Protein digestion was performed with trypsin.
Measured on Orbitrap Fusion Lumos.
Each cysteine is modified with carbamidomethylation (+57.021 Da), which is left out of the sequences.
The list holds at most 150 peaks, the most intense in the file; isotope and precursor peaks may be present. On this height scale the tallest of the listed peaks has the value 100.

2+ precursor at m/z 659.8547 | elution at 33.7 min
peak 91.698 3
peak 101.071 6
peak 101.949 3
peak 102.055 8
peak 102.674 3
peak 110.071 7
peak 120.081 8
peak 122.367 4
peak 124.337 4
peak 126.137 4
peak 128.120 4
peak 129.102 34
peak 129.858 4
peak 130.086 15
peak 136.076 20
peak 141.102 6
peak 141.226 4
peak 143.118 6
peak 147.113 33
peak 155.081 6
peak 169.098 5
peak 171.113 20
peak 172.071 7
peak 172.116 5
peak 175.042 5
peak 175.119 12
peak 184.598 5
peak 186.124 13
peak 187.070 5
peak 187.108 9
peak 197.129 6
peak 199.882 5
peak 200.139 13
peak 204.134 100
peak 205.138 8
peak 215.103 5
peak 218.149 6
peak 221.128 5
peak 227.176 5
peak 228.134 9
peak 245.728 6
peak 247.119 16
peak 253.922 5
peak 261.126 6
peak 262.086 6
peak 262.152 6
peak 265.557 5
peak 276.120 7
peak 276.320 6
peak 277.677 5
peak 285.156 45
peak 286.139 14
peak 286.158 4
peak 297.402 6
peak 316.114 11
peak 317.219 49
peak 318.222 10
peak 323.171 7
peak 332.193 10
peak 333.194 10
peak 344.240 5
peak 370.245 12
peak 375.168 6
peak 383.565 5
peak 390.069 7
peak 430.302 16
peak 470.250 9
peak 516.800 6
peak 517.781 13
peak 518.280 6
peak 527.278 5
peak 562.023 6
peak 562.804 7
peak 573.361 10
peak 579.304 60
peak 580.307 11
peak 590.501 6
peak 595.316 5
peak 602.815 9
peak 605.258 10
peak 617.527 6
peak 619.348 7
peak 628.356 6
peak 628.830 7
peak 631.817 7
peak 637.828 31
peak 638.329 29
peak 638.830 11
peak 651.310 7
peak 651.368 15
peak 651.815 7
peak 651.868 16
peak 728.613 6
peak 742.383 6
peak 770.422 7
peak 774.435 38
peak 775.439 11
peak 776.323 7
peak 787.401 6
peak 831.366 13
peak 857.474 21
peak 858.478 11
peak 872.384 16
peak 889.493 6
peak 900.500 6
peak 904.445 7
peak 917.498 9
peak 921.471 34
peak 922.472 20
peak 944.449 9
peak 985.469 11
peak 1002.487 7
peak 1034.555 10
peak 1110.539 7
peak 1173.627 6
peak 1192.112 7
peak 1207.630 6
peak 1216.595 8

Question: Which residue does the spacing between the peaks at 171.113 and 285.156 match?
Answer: The gap comes to 114.043. The residue that fits is asparagine (N), residue mass 114.043.

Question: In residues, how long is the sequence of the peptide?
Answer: Length: 12 residues.

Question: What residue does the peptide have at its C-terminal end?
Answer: Lysine (K).

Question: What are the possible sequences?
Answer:
* LGNLM(+15.99)NSE(+14.02)IIGK (90%)

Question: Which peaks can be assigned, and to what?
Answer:
- y2, 204.134
- y3, 317.219
- b3, 285.156
- y7, 774.435
- y1-H2O, 129.102
- y8, 921.471
- y1, 147.113
- y8-CH4SO, 857.474
- y8 isotope, 922.472
- b2, 171.113
- b8-NH3, 872.384
- y4, 430.302
- y1-NH3, 130.086
- y9++, 517.781
- y2-H2O, 186.124
- y7 isotope, 775.439
- b9-NH3, 985.469
- y8-CH4SO isotope, 858.478
- y3 isotope, 318.222
- y9, 1034.555
- y5, 573.361
- y2-NH3, 187.108
- y2 isotope, 205.138
- y8-NH3, 904.445
- b9, 1002.487
- a2, 143.118
- y9++ isotope, 518.280
- internal-NLM(+15.99), 375.168
- b2 isotope, 172.116
- b6-CH4SO, 595.316
- b3 isotope, 286.158

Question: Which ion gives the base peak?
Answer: The m/z 204.134 peak is y2, meaning the last 2 residues (GK), charge 1+.